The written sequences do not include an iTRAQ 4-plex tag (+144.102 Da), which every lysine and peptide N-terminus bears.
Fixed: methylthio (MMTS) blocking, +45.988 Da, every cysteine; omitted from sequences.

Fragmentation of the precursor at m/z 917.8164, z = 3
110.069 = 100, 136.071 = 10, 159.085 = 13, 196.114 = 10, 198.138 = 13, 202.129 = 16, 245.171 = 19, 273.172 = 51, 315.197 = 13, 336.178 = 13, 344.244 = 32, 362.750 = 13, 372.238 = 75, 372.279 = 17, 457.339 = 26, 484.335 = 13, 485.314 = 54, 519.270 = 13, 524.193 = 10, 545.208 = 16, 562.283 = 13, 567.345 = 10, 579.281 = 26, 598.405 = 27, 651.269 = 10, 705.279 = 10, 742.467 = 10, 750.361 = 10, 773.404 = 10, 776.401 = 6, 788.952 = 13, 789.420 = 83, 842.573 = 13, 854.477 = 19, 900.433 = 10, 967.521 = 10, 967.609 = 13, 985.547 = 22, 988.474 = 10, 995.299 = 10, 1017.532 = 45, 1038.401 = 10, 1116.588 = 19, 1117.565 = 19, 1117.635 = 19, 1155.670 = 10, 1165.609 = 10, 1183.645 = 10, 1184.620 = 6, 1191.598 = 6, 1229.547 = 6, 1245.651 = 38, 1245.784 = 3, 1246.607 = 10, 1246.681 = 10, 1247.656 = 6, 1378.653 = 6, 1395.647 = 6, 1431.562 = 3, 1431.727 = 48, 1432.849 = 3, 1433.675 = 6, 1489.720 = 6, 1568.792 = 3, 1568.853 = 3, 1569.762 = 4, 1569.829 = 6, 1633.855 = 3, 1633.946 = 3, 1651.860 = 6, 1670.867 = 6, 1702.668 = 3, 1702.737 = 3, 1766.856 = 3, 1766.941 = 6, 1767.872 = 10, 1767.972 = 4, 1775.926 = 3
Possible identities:
1. GAVILGSQDPTHWEVVEPLPSYGR: 99%
Modified residues: only the fixed ones
Calculated monoisotopic mass: 2750.4150 Da
Precursor mass error: +4.5 ppm
Share of listed intensity explained: 57%
Bond coverage: 14 of 23
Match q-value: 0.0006
From protein: Glycoside hydrolase, family 28 (COLO4_03674, A0A1R3KXQ2)
Protein's organism: Corchorus olitorius
Neutral mass: 2750.427 Da
Assignments: 579.281 y5, 789.420 y7, 1017.532 y9, 1116.588 y10, 1245.651 y11, 1431.727 y12, 1568.792 y13, 1766.856 y15, 202.129 b1, 273.172 b2, 372.238 b3, 485.314 b4, 598.405 b5, 742.467 b7, 985.547 b9, 1183.645 b11, 967.521 b9-H2O, 245.171 a2, 344.244 a3, 750.361 int PTHWEV, 110.069 imm. H

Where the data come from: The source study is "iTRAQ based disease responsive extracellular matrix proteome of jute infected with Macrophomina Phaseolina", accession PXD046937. Sample: Corchorus olitorius. The study asks how the extracellular matrix (cell wall) proteome of jute seedlings changes over time after infection with the stem rot fungus Macrophomina phaseolina. An uninfected control and samples taken at 24, 48 and 96 hours post infection were labelled with iTRAQ 4-plex, pooled, split by SCX into eight fractions and analysed by LC-MS/MS, with four biological replicates described. Digestion was done with trypsin. Analysis was carried out on TripleTOF 6600.